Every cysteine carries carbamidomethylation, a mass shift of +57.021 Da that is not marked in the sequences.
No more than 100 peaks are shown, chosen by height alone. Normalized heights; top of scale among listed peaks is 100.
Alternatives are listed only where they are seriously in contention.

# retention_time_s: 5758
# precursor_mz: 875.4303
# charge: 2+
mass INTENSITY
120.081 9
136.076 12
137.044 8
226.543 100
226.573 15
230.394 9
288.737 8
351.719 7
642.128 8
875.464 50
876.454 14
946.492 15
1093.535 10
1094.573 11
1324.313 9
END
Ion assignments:
* 946.492 = y10
* 1093.535 = y11
* 120.081 = F immonium
Shortlist:
#1 EGLEDLFATAGDDGLVK (0.60)

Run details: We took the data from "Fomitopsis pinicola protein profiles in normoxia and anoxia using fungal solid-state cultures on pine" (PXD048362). The biological material was derived from Fomitopsis pinicola. Digestion protease: trypsin. Instrument used: Orbitrap Exploris 480.